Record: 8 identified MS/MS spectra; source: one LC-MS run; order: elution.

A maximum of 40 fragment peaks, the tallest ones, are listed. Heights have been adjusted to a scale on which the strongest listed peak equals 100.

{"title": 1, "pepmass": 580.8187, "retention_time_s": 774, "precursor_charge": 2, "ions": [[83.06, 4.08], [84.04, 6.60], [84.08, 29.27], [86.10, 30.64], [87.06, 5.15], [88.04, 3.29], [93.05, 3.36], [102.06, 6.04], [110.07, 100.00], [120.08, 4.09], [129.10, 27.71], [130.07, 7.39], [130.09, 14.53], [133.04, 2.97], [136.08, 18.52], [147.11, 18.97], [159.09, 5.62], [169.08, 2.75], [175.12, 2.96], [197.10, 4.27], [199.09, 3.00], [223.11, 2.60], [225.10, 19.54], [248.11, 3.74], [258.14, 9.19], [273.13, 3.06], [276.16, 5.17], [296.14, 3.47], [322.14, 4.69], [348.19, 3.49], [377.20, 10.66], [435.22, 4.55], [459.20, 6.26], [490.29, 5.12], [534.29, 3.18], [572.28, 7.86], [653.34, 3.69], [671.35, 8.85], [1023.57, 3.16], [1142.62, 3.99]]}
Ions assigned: 84.04: immonium E-H2O | 84.08: immonium K-NH3 | 86.10: immonium L/I | 102.06: immonium E | 110.07: immonium H | 129.10: y1-H2O | 130.09: y1-NH3 | 136.08: immonium Y | 147.11: y1 | 197.10: a2 | 225.10: b2 | 258.14: y2-H2O | 276.16: y2 | 296.14: b3 | 322.14: int(SAY) | 348.19: int(AYI) | 377.20: y3 | 435.22: int(SAYI) | 459.20: b4 | 490.29: y4 | 572.28: b5 | 653.34: b6-H2O | 671.35: b6 | 1023.57: y9
Sequences that fit: {"HSAYIVITEK": "99%"}
Modified residues: none
Calculated monoisotopic mass: 1159.6237 Da
Backbone bonds with an ion: 9 of 9
Species: Plasmodium falciparum
Measured neutral mass: 1159.623 Da
Order not fixed by the main ion series: none

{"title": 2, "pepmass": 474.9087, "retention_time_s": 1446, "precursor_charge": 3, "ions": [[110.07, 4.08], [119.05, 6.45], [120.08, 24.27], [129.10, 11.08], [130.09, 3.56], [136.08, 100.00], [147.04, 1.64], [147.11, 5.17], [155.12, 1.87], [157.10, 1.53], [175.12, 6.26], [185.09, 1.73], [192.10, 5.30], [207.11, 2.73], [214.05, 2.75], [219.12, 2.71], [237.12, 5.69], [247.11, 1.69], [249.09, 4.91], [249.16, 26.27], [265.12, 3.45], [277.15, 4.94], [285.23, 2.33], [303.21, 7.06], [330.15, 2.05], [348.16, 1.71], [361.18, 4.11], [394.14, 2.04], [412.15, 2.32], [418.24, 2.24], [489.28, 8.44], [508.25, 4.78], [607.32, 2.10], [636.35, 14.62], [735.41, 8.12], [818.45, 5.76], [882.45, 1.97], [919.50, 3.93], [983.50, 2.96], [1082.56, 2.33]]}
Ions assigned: 120.08: immonium F | 129.10: y1-H2O | 130.09: y1-NH3 | 136.08: immonium Y | 147.11: y1 | 237.12: int(YT-CO) | 247.11: int(YT-H2O) | 249.09: int(TM(ox)) | 249.16: a2 | 265.12: int(YT) | 277.15: b2 | 303.21: y2 | 330.15: int(TM(ox)V-H2O) | 348.16: int(TM(ox)V) | 394.14: int(YTM(ox)-H2O) | 412.15: int(YTM(ox)) | 418.24: y3 | 489.28: y4 | 636.35: y5 | 735.41: y6 | 818.45: y7-CH4SO | 882.45: y7 | 919.50: y8-CH4SO | 983.50: y8 | 1082.56: y9-CH4SO
Sequences that fit: {"YLYTM(ox)VFADRK": "99%"}
Modified residues: oxidation on M5
Calculated monoisotopic mass: 1421.7013 Da
Backbone bonds with an ion: 9 of 10
Species: Plasmodium falciparum
Measured neutral mass: 1421.704 Da
Order not fixed by the main ion series: Y1-L2

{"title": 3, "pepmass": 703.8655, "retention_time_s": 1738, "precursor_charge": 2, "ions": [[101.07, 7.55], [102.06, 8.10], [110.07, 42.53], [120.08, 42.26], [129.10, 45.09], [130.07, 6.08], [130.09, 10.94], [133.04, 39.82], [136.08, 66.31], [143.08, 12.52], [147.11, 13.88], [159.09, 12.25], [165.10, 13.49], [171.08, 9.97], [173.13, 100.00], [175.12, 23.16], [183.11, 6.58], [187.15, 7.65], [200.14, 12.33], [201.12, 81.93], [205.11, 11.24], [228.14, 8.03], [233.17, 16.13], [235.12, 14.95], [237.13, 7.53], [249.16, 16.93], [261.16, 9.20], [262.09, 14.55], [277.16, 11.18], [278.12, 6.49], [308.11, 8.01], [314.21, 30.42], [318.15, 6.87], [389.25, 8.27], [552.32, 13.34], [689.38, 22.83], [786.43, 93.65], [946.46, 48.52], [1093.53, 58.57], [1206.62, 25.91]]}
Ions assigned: 110.07: immonium H | 120.08: immonium F | 133.04: immonium C(cam) | 136.08: immonium Y | 173.13: a2 | 175.12: y1 | 183.11: b2-H2O | 201.12: b2 | 233.17: int(IF-CO) | 235.12: int(PH) | 261.16: int(IF) | 308.11: int(FC(cam)) | 314.21: b3 | 389.25: y3 | 552.32: y4 | 689.38: y5 | 786.43: y6 | 946.46: y7 | 1093.53: y8 | 1206.62: y9
Sequences that fit: {"SIIFC(cam)PHYTLR": "99%"}
Modified residues: carbamidomethylation on C5
Calculated monoisotopic mass: 1405.7176 Da
Backbone bonds with an ion: 8 of 10
Species: Plasmodium falciparum
Measured neutral mass: 1405.716 Da
Order not fixed by the main ion series: S1-I2, T9-L10

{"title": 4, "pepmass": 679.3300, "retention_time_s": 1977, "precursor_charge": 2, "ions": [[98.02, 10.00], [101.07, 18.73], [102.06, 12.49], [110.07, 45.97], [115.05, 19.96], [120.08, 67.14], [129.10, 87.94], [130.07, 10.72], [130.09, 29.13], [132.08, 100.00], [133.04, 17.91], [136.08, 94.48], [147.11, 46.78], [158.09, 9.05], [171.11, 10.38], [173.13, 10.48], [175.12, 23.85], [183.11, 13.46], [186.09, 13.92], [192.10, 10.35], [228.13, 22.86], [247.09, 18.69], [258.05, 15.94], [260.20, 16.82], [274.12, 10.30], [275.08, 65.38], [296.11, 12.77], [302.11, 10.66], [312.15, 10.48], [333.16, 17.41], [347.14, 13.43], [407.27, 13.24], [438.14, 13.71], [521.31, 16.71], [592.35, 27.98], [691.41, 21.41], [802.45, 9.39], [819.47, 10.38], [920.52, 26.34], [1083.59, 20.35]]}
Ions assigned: 101.07: immonium Q | 120.08: immonium F | 129.10: y1-H2O | 130.09: y1-NH3 | 133.04: immonium C(cam) | 136.08: immonium Y | 147.11: y1 | 158.09: int(AN-CO) | 171.11: int(VA) | 186.09: int(AN) | 228.13: int(QV) | 247.09: a2 | 258.05: b2-NH3 | 260.20: y2 | 275.08: b2 | 333.16: int(ANF) | 407.27: y3 | 438.14: b3 | 521.31: y4 | 592.35: y5 | 691.41: y6 | 802.45: y7-NH3 | 819.47: y7 | 920.52: y8 | 1083.59: y9
Sequences that fit: {"NC(cam)YTQVANFIK": "99%"}
Modified residues: carbamidomethylation on C2
Calculated monoisotopic mass: 1356.6496 Da
Backbone bonds with an ion: 9 of 10
Species: Plasmodium falciparum
Measured neutral mass: 1356.645 Da
Order not fixed by the main ion series: N1-C2

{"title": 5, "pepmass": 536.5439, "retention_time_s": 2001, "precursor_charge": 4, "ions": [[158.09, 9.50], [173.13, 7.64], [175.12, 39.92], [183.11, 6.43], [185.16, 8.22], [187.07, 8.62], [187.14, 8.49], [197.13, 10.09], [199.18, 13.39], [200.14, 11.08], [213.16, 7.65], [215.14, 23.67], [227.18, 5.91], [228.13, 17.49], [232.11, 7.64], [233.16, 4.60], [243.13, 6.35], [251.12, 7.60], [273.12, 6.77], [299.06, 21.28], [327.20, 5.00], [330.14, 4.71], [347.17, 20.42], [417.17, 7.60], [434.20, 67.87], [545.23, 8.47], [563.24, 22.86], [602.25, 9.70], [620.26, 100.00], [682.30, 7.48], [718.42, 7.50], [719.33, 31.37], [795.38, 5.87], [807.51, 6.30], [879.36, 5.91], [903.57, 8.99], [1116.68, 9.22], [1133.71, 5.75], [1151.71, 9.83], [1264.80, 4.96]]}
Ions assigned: 158.09: y1-NH3 | 175.12: y1 | 185.16: int(LV-CO) | 187.07: int(GE) | 200.14: int(LN-CO) | 213.16: int(LV) | 215.14: a2 | 228.13: int(LN) | 243.13: b2 | 273.12: y2-NH3 | 327.20: int(VLN) | 330.14: y3-NH3 | 347.17: y3 | 417.17: y4-NH3 | 434.20: y4 | 545.23: y5-H2O | 563.24: y5 | 602.25: y6-H2O | 620.26: y6 | 719.33: y7 | 807.51: b7-H2O | 879.36: y8 | 1133.71: b10-H2O | 1151.71: b10 | 1264.80: b11
Sequences that fit: {"EIKVNKLVLNIC(cam)VGESGDR": "99%"}
Modified residues: carbamidomethylation on C12
Calculated monoisotopic mass: 2142.1467 Da
Backbone bonds with an ion: 9 of 18
Species: Plasmodium falciparum
Measured neutral mass: 2142.146 Da
Order not fixed by the main ion series: E1-I2, K3-N10, G17-D18

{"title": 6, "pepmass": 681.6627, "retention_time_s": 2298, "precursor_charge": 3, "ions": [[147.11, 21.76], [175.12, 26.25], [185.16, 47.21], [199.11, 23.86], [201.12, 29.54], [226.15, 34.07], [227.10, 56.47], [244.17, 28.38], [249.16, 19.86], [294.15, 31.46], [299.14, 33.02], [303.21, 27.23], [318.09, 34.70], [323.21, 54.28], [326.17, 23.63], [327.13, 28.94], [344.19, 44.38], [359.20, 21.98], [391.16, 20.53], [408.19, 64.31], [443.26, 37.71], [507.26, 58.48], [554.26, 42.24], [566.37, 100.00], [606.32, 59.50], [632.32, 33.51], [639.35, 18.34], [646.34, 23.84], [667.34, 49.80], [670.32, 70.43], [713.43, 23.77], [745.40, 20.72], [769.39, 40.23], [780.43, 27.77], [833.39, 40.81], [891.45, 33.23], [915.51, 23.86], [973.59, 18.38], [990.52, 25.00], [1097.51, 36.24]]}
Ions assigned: 147.11: y1 | 294.15: y2 | 318.09: int(SDD) | 344.19: y3-CH4SO | 391.16: y3-NH3 | 408.19: y3 | 443.26: y4-CH4SO | 507.26: y4 | 554.26: b4 | 606.32: y5-CH4SO | 639.35: a5 | 667.34: b5 | 670.32: y5 | 769.39: y6-CH4SO | 780.43: b6 | 833.39: y6 | 1097.51: b9
Sequences that fit: {"FDKYIISDDLYYVNM(ox)K": "99%"}
Modified residues: oxidation on M15
Calculated monoisotopic mass: 2041.9707 Da
Backbone bonds with an ion: 10 of 15
Species: Plasmodium falciparum
Measured neutral mass: 2041.966 Da
Order not fixed by the main ion series: F1-Y4, S7-D9

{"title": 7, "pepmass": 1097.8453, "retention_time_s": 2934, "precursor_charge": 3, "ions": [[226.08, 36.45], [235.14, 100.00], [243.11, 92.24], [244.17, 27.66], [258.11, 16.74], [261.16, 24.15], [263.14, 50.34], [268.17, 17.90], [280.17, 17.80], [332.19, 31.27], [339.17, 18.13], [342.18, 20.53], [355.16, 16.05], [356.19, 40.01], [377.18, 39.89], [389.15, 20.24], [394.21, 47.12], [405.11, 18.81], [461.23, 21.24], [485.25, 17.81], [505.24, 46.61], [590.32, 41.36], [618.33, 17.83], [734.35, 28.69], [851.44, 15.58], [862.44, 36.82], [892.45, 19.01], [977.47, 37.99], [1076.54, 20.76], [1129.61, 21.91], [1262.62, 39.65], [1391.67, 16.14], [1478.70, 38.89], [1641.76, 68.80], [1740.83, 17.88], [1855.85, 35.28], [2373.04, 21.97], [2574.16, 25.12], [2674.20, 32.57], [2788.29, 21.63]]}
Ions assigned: 235.14: a2 | 243.11: int(NQ) | 261.16: y2 | 263.14: b2 | 332.19: y3 | 342.18: int(VNQ) | 356.19: int(NQI) | 377.18: b3 | 389.15: int(C(cam)ID) | 405.11: int(DEC(cam)) | 461.23: y4 | 505.24: b4 | 618.33: b5 | 734.35: y6 | 862.44: y7 | 977.47: y8 | 1076.54: y9 | 1262.62: y10 | 1391.67: y11 | 1478.70: y12 | 1641.76: y13 | 1740.83: y14 | 1855.85: y15 | 2373.04: y19 | 2674.20: y22
Sequences that fit: {"YVNQITSLDEC(cam)IDVYSEWVDKC(cam)LEANK": "99%"}
Modified residues: carbamidomethylation on C11 and carbamidomethylation on C22
Calculated monoisotopic mass: 3290.5111 Da
Backbone bonds with an ion: 18 of 26
Species: Plasmodium falciparum
Measured neutral mass: 3290.514 Da
Order not fixed by the main ion series: Y1-V2, T6-L8, D9-I12, C22-L23, N26-K27

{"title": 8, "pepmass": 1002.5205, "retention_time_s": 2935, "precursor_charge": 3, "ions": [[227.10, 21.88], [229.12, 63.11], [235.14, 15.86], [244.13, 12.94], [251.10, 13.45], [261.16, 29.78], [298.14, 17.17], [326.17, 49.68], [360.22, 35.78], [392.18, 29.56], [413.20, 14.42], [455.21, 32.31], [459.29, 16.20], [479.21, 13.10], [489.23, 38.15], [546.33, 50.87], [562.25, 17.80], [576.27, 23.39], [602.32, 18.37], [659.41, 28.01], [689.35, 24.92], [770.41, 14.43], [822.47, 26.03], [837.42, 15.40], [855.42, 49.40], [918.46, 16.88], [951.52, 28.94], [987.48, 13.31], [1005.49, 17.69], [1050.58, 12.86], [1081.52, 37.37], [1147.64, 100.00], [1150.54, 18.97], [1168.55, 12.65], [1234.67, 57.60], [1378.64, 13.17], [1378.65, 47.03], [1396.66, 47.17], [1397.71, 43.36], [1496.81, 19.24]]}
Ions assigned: 227.10: int(PE) | 229.12: b2 | 244.13: y2-NH3 | 251.10: int(YS) | 261.16: y2 | 326.17: int(PVE) | 360.22: y3 | 392.18: b3 | 413.20: int(SPVE) | 455.21: int(PELD) | 459.29: y4 | 479.21: b4 | 489.23: int(PVEY) | 546.33: y5 | 562.25: b5-H2O | 602.32: int(PVEYI) | 659.41: y6 | 689.35: int(PVEYIS) | 822.47: y7 | 837.42: b7-H2O | 855.42: b7 | 951.52: y8 | 1050.58: y9 | 1081.52: b9 | 1147.64: y10 | 1234.67: y11 | 1378.65: b12-H2O | 1396.66: b12 | 1496.81: y13
Sequences that fit: {"DIYSTKFPELDSIVYSPVEYISVVNK": "99%"}
Modified residues: none
Calculated monoisotopic mass: 3004.5321 Da
Backbone bonds with an ion: 17 of 25
Species: Plasmodium falciparum
Measured neutral mass: 3004.540 Da
Order not fixed by the main ion series: D1-I2, T5-F7, P8-E9, L10-S12, V14-Y15, N25-K26

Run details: This one is from Plasmodium falciparum 3D7. Co-immunoprecipitation of HA-tagged PfMed31 from P. falciparum 3D7 parasites; bound proteins analysed by LC-MS/MS on a Q Exactive. The sample: strain: 3D7; genotype: PfMed31 HA-tagged; treatment: bait: PfMed31-HA. The protease used was trypsin. Mass spectrometer: Q Exactive.